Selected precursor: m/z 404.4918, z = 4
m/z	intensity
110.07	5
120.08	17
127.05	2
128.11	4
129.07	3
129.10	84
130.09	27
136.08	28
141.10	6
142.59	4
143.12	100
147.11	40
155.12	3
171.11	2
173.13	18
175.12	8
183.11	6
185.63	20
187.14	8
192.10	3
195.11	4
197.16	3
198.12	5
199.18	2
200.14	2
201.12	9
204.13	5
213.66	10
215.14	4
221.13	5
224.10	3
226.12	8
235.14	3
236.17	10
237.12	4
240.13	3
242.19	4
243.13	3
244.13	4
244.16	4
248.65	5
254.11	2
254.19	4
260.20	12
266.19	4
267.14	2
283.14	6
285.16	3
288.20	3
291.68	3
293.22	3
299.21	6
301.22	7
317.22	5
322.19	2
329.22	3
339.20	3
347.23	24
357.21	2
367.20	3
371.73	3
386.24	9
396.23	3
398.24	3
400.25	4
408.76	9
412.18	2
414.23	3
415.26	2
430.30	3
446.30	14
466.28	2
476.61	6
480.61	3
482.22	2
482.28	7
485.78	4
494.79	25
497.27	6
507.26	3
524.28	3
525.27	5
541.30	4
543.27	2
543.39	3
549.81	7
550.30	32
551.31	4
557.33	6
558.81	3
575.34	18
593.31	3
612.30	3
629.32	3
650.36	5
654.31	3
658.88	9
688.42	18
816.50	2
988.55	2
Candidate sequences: {"[+57.0215]-LKSLQGDKLEVSLK": "very likely, 85%", "another sequence or form": "long shot, 15%"}
Modified residues: carbamidomethylation on the N-terminus
Molecular formula: C71H127N19O23
Monoisotopic mass: 1613.9352 Da
Share of listed intensity explained: 63%
Bonds covered: 13 of 13
Source protein: Transforming growth factor-beta-induced protein ig-h3 (TGFBI, Q15582)
Protein's organism: Homo sapiens
Assigned peaks: 143.12 a1; 129.10 y1-H2O; 147.11 y1; 550.30 y10-NH3^2; 130.09 y1-NH3; 494.79 y9^2; 347.23 y3; 575.34 y5; 688.42 y6; 173.13 int SL-CO; 446.30 y4; 260.20 y2; 386.24 b3; 408.76 y7^2; 658.88 y12^2; 201.12 int SL; 482.28 y13^3; 549.81 y10-H2O^2; 183.11 int SL-H2O; 299.21 b2; 141.10 b2-H2O^2; 557.33 y5-H2O; 650.36 y12-NH3^2; 215.14 y4-NH3^2; 485.78 y9-H2O^2; 244.13 int DK; 242.19 y2-H2O; 414.23 int GDKL; 243.13 int LE; 558.81 y10^2; 329.22 y3-H2O; 466.28 y8^2; 357.21 int DKL; 171.11 b1

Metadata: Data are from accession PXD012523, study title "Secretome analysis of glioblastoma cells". Sample from Homo sapiens. The sample: strain: LN308 glioblastoma cell line; material: conditioned medium (secretome); medium: serum-free DMEM; extract: ethanol-precipitated proteins, tryptic digest. Digestion of the proteins employed trypsin. The instrument was Q Exactive, and the fragmentation method was HCD.